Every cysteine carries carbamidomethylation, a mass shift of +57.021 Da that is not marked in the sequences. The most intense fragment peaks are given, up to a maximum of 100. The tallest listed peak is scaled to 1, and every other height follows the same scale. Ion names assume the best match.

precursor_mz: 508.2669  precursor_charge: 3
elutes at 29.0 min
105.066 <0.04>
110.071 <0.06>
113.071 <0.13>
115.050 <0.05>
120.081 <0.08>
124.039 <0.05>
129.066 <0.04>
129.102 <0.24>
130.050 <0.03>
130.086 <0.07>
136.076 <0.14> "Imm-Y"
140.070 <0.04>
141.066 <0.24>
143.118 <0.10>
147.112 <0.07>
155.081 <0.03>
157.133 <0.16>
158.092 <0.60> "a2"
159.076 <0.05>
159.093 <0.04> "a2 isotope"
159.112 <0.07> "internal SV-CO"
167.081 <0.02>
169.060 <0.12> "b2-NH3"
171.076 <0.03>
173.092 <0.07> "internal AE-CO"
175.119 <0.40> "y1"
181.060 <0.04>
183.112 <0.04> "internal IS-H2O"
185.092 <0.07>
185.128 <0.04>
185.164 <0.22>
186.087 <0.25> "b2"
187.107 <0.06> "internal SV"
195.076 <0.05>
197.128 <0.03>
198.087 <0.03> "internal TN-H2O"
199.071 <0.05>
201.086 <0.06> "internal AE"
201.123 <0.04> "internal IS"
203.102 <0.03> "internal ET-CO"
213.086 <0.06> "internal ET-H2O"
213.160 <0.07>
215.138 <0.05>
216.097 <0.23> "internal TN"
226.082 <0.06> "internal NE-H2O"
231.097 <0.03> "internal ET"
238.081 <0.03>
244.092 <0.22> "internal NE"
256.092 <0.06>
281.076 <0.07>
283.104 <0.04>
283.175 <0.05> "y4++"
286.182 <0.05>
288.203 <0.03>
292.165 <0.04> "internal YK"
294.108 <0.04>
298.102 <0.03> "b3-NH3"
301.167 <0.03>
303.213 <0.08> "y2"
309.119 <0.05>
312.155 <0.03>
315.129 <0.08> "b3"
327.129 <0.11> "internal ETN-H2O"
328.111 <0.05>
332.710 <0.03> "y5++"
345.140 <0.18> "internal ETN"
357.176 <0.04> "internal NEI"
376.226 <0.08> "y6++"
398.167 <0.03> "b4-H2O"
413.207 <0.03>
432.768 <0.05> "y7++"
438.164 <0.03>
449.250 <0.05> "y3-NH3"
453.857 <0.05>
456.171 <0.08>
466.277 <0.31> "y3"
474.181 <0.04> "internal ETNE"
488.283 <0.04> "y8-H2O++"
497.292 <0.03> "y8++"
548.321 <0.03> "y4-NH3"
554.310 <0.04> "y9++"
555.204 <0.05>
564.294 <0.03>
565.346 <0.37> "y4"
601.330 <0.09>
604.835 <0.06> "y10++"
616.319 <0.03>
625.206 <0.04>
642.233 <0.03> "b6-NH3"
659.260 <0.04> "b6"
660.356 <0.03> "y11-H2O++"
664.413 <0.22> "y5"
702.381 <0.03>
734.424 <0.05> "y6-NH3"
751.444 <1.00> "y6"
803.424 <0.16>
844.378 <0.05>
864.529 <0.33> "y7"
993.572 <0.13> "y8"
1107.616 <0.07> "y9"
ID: NAETNEISVVYKR (confidence 0.99)
Modified residues: none
Chemical formula: C65H107N19O23
Calculated monoisotopic mass: 1521.7787 Da
Intensity explained: 65%
Backbone bonds with an ion: 11 of 12
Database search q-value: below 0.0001
Measured neutral mass: 1521.779 Da
Order not shown by the fragments: N1-A2

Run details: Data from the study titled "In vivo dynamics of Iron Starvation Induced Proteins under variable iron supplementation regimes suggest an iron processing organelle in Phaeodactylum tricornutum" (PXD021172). Taxon: Phaeodactylum tricornutum. Sample conditions: material: cells. The digesting enzyme was trypsin. Measured on Q Exactive Plus.